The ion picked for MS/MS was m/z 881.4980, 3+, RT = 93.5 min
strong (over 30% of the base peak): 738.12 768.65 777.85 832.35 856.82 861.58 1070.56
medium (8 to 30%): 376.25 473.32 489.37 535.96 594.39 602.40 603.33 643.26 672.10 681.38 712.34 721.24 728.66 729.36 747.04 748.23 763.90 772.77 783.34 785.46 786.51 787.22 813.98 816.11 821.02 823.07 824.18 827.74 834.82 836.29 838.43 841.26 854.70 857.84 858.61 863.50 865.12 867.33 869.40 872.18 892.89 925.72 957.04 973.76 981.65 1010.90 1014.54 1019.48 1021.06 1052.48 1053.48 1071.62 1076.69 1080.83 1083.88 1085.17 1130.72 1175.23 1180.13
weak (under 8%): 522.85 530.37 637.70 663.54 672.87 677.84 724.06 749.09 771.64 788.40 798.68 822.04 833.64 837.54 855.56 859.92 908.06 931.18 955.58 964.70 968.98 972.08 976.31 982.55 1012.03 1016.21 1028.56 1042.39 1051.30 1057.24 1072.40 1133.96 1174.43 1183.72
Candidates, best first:
- [TMT6plex]-RQS[Phospho]HLLLQSSIPDQQLLK[TMT6plex]: 0.70
- [TMT6plex]-RQSHLLLQS[Phospho]SIPDQQLLK[TMT6plex]: 0.15
- [TMT6plex]-RQSHLLLQSS[Phospho]IPDQQLLK[TMT6plex]: 0.15
Protein: Shootin-1 (SHTN1, A0MZ66) | Species: Homo sapiens
Annotation, taking the likeliest candidate: 376.25 is y1, 489.37 is y2, 522.85 is b6^2, 530.37 is b7-H3PO4^2, 594.39 is b8-H3PO4^2, 602.40 is y3, 738.12 is b11-H3PO4^2, 777.85 is b11-H2O^2, 786.51 is b12-H3PO4^2, 787.22 is b11^2, 833.64 is b5-H3PO4, 856.82 is y13^2, 858.61 is y5, 892.89 is b13^2, 908.06 is b14-H3PO4^2, 955.58 is y6-H2O, 957.04 is b14^2, 972.08 is b15-H3PO4^2, 973.76 is y6, 981.65 is y15^2, 1016.21 is y16-H3PO4^2, 1021.06 is b15^2, 1028.56 is b16-H3PO4^2, 1070.56 is y7, 1071.62 is y7+i, 1085.17 is b17-H3PO4^2, 1183.72 is y8

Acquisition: The origin of the sample is Homo sapiens. Conditions of this sample: strain: HEK293T; material: cells; extract: phosphopeptide enrichment (Fe-NTA); fraction: 1. The sample was digested using trypsin. Mass spectrometer Orbitrap Fusion Lumos, fragmentation CID. Fragment m/z values are accurate only to about 0.5.